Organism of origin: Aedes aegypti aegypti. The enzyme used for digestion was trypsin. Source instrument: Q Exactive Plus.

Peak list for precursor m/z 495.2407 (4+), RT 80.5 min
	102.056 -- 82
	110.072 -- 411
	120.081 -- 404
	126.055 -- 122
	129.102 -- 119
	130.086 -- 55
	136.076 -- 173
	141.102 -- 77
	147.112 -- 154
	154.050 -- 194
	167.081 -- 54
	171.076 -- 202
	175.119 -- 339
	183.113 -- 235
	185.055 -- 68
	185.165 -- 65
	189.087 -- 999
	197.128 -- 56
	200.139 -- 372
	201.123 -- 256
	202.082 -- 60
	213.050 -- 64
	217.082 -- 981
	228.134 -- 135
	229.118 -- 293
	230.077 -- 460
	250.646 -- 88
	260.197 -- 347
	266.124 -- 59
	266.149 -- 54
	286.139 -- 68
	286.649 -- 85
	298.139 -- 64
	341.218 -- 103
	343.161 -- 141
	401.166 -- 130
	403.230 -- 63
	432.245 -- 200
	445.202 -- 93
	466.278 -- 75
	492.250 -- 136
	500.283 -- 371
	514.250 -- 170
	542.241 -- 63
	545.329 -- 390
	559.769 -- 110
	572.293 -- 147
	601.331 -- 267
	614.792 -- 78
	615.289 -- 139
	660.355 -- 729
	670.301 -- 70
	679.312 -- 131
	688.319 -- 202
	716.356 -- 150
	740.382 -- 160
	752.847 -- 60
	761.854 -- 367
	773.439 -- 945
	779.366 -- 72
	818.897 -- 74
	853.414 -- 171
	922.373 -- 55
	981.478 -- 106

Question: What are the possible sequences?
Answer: LDNLFEQHQHDTPLDR
P(correct): 0.99

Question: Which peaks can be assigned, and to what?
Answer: 102.06 immonium E | 110.07 immonium H | 120.08 immonium F | 175.12 y(1) | 201.12 a(2) | 229.12 b(2) | 250.65 y(4)^2 | 343.16 b(3) | 403.23 y(3) | 500.28 y(4) | 559.77 y(9)^2 | 601.33 y(5) | 614.79 y(10)-18^2 | 615.29 y(10)-17^2 | 679.31 y(11)-18^2 | 688.32 y(11)^2 | 716.36 y(6) | 752.85 y(12)-18^2 | 761.85 y(12)^2 | 853.41 y(7) | 981.48 y(8)

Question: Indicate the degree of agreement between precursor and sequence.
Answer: The theoretical value, m/z 495.2408, yields a relative error of -0.2 ppm.

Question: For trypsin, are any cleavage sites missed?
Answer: Zero.

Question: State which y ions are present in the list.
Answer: y1, y3, y4, y5, y6, y7, y8, y9, y11 and y12.